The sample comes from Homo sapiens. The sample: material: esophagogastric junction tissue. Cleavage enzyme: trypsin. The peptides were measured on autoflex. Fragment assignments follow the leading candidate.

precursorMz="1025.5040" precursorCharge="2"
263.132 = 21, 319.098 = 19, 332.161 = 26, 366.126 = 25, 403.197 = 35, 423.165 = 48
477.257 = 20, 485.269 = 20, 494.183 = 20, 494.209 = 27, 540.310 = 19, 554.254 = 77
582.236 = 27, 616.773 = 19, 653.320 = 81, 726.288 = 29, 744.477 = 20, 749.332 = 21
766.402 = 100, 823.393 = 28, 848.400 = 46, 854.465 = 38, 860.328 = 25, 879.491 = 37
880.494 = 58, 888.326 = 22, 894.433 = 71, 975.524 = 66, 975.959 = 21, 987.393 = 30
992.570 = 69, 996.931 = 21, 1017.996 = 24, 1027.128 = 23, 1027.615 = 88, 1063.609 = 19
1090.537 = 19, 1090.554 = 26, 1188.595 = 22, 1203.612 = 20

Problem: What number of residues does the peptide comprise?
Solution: 17 amino acid residues.

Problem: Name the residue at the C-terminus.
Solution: That is arginine (R).

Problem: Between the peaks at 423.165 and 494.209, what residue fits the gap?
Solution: Gap: 71.044 | Match: alanine (A) | Residue mass: 71.037

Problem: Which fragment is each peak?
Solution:
ion	m/z
int. SYD	366.126
b(3)	423.165
int. SYDQ	494.183
b(4)	494.209
y(4)	554.254
y(5)	653.320
b(6)-H2O	726.288
y(6)	766.402
y(7)	879.491
y(15)^2	894.433
y(16)^2	975.959
b(8)	987.393
y(8)	992.570
y(9)	1063.609

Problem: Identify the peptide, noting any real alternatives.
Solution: VYC[Carbamidomethyl]ASYDQALLLVDTYR, 99%

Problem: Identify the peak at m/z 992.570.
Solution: mz=992.570; ion=y(8); description=the last 8 residues (LLLVDTYR), charge 1+